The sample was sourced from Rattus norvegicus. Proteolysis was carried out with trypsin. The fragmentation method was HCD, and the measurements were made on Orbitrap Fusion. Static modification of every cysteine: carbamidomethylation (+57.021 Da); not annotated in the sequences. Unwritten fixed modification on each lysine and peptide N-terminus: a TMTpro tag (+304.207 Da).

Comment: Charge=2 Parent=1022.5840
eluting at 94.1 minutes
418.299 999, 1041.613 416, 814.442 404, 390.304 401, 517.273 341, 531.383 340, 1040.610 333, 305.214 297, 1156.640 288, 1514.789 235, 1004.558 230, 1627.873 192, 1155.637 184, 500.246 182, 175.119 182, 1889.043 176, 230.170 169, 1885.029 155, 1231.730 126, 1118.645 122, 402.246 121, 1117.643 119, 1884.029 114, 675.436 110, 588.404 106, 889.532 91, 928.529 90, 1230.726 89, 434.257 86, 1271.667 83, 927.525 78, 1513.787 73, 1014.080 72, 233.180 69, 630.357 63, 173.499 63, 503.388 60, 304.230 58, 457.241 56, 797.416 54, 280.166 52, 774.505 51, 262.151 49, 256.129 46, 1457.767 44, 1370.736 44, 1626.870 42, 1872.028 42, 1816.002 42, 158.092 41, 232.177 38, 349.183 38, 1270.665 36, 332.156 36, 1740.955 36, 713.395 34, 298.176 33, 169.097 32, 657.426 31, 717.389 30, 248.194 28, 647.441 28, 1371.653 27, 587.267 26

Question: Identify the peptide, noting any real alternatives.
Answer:
#1 LIGSVDDLLPSLPASSR (secure, 99%)

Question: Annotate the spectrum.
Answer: {"y1 +R": 175.119, "y2 +S": 262.151, "y3 +S": 349.183, "y5 +PA": 517.273, "y6 +L": 630.357, "y7 +S": 717.389, "y8 +P": 814.442, "y9 +L": 927.525, "y10 +L": 1040.610, "y11 +D": 1155.637, "y12 +D": 1270.665, "y15 +GSV": 1513.787, "y16 +I": 1626.870, "b1 +L": 418.299, "b2 +I": 531.383, "b3 +G": 588.404, "b4 +S": 675.436, "b5 +V": 774.505, "b6 +D": 889.532, "b7 +D": 1004.558, "b8 +L": 1117.643, "b9 +L": 1230.726, "y1-NH3": 158.092, "y3-NH3": 332.156, "y5-NH3": 500.246, "y8-NH3": 797.416, "b4-H2O": 657.426, "a1": 390.304, "a2": 503.388, "a4": 647.441, "p-NH3++": 1014.080, "int PA": 169.097, "int PAS": 256.129, "int LPS-H2O": 280.166, "int LPS": 298.176, "intact tag": 305.214, "y9 isotope": 928.529, "y10 isotope": 1041.613, "b8 isotope": 1118.645, "b9 isotope": 1231.730}

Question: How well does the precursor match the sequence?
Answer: We calculate m/z 1022.5841, so the error is -0.1 ppm.